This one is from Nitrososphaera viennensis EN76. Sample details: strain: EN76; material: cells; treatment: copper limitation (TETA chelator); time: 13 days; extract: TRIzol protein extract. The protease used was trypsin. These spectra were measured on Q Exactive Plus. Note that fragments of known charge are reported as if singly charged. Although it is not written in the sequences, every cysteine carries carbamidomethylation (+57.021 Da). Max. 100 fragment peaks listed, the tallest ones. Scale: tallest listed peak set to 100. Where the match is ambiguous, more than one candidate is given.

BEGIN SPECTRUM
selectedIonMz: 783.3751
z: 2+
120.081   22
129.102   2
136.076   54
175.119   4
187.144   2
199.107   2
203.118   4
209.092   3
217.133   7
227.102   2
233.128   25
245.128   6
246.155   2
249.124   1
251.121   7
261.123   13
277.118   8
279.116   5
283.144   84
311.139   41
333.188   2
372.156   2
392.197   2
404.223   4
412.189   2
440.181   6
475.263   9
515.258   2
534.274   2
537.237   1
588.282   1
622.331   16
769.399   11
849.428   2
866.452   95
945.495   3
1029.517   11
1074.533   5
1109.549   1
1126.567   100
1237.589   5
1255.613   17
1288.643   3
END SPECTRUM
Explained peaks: y1+ +R = 175.119, y2+ +A = 246.155, y3+ +S = 333.188, y4+ +A = 404.223, y5+ +A = 475.263, y6+ +F = 622.331, y7+ +F = 769.399, y8+ +P = 866.452, y9+ +Y = 1029.517, y9++ = 515.258, y10+ +P = 1126.567, y11+ +E = 1255.613, b2+ +YF = 311.139, b3+ +E = 440.181, b4+ +P = 537.237, y8-NH3+ = 849.428, y10-NH3+ = 1109.549, y11-H2O+ = 1237.589, a2+ = 283.144, a3+ = 412.189, int EP-CO = 199.107, int EP-H2O = 209.092, int PF-CO = 217.133, int EP = 227.102, int PY-CO = 233.128, int PF = 245.128, int FE-CO = 249.124, int PY = 261.123, int FE = 277.118, int PFF = 392.197, int PFFAA = 534.274, F immonium = 120.081, Y immonium = 136.076
Best candidate: YFEPYPFFAASAR 99%
Mods: none
Molecular formula: C78H100N16O19
Precursor mass error: +0.4 ppm
Intensity explained: 94%
From protein: Glutamate-1-semialdehyde 2,1-aminomutase (hemL2, A0A060HNL0)
Organism: Nitrososphaera viennensis
Residues the ladder does not order: Y1-F2